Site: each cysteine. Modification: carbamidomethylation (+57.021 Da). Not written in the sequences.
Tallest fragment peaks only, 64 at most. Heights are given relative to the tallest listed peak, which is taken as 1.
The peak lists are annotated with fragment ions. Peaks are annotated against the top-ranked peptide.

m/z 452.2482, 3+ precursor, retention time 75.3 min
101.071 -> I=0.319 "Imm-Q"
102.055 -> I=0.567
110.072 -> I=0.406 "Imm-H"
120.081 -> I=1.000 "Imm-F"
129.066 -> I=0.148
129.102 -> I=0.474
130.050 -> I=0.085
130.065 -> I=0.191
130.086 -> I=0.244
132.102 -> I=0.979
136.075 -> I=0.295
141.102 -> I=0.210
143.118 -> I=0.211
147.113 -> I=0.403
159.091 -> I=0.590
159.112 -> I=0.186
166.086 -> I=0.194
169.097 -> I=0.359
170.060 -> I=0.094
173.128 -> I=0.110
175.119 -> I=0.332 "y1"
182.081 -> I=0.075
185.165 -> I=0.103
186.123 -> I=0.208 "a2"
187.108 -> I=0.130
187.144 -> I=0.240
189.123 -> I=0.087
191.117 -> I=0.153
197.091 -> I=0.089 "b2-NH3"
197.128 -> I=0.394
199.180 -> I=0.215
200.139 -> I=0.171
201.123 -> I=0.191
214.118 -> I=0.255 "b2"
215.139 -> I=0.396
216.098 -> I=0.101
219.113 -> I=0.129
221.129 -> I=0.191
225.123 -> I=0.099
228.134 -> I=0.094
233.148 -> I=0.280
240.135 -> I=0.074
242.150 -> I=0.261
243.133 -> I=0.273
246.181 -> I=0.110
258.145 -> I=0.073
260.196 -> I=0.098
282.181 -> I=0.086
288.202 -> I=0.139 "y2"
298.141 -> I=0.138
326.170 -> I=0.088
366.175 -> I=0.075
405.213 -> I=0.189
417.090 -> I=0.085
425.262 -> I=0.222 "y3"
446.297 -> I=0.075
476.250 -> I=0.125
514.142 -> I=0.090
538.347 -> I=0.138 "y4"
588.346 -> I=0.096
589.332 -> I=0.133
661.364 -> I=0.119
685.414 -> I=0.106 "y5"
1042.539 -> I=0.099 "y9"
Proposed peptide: VNVGGDQFIHLR (confidence 0.90)
Modifications: none
Molecular formula: C60H95N19O17
Monoisotopic mass: 1353.7153 Da
Share of listed intensity explained: 24%
Backbone bonds with an ion: 7 of 11
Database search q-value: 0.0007
Protein: Cystatin-B (cst14b.1, A0A2R8QDV2)
Location: 60-71
Protein's organism: Danio rerio
Residues the ladder does not order: V1-N2, G4-Q7

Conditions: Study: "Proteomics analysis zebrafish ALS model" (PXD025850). The biological source of the sample is Danio rerio. Proteins were digested with trypsin. Instrument | Q Exactive.